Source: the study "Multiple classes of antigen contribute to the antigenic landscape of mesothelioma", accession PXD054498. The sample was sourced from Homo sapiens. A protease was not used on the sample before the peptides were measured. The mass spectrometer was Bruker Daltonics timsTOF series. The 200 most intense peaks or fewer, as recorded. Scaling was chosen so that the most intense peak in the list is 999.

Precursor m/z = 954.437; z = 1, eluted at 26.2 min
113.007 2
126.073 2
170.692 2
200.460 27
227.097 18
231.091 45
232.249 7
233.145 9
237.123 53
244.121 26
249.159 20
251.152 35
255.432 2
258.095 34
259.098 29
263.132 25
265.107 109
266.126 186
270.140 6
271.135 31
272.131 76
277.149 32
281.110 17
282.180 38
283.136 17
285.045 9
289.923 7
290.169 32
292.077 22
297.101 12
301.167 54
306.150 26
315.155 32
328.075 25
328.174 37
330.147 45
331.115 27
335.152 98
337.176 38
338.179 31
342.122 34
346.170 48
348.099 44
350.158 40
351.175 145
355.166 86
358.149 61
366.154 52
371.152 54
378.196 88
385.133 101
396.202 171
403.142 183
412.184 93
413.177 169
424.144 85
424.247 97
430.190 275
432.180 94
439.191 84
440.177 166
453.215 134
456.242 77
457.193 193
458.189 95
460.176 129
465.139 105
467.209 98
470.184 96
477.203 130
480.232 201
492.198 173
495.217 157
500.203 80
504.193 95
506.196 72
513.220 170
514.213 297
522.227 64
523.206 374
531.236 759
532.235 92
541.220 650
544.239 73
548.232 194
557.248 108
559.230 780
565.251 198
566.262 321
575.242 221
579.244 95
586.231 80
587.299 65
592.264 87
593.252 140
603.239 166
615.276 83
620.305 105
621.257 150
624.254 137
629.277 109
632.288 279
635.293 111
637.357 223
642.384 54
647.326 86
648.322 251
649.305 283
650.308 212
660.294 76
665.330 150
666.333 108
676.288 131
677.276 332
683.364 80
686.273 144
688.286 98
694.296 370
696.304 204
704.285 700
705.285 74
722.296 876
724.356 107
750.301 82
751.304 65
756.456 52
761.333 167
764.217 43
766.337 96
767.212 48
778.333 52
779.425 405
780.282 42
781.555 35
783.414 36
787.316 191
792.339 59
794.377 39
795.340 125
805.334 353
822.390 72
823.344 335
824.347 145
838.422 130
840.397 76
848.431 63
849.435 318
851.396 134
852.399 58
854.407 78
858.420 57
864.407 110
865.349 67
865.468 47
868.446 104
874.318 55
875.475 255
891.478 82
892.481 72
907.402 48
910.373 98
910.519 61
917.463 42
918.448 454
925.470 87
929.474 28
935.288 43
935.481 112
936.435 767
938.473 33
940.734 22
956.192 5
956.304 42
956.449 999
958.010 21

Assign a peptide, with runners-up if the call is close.
TEGDGVYTL
Confidence: 99%
Close rivals: n/a

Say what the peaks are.
722.296  b7
559.230  b6
936.435  prec-H2O
531.236  a6
704.285  b7-H2O
541.220  b6-H2O
694.296  a7
805.334  b8-H2O
823.344  b8
649.305  y6-H2O
650.308  y6-H2O M+1
403.142  b4
396.202  y3
824.347  b8 M+1
460.176  b5
795.340  a8
724.356  y7
385.133  b4-H2O
532.235  a6 M+1
378.196  y3-H2O
705.285  b7-H2O M+1
231.091  b2
233.145  y2

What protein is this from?
Haptoglobin (HP, P00738), residues 60 to 68 (other genes whose proteins hold it: 1).

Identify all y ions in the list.
y2, y3 and y7.